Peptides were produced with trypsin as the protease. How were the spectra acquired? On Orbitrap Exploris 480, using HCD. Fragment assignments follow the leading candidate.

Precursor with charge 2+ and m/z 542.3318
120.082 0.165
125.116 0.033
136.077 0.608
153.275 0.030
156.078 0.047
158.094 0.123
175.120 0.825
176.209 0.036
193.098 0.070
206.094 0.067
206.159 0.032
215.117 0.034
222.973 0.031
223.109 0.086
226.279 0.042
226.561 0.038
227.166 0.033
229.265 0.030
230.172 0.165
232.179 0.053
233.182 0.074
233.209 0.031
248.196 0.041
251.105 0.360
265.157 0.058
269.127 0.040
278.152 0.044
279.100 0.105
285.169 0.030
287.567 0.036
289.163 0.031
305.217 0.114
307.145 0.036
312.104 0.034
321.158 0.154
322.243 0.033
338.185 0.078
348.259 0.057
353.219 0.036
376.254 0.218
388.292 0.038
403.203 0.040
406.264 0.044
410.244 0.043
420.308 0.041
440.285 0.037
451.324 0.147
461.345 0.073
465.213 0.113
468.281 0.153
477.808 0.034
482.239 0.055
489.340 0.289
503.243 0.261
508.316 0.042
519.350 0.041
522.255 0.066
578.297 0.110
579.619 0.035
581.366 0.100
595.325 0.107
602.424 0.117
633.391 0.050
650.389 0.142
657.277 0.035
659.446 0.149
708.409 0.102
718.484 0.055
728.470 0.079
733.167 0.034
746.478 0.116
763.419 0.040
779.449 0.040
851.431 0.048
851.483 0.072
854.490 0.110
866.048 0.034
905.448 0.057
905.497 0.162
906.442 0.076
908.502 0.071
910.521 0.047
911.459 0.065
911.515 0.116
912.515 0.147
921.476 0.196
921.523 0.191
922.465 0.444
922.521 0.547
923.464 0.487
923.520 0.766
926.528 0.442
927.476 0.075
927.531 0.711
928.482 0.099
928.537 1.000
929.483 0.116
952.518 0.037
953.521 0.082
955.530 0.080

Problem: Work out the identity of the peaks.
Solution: 175.120 [y1 +R]; 338.185 [y2 +Y]; 482.239 [y4 +GS]; 595.325 [y5 +L]; 708.409 [y6 +I]; 376.254 [b1 +(tmtpro)-A]; 489.340 [b2 +I]; 602.424 [b3 +L]; 659.446 [b4 +G]; 746.478 [b5 +S]; 158.094 [y1-NH3]; 321.158 [y2-NH3]; 465.213 [y4-NH3]; 578.297 [y5-NH3]; 289.163 [y5-H2O²⁺]; 728.470 [b5-H2O]; 348.259 [a1]; 461.345 [a2]; 718.484 [a5]; 136.077 [imm Y]; 305.217 [tag ion]

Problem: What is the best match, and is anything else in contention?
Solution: (tmtpro)-AILGSYR (99%)

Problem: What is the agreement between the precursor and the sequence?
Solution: The computed m/z is 542.3277; the error is therefore +7.5 ppm.

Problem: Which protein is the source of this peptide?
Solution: Protein capicua homolog (Cic, Q924A2), residues 2287 to 2293.

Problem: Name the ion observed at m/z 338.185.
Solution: Ion: y2. m/z: 338.185. Corresponds to the last 2 residues (YR), charge 1+.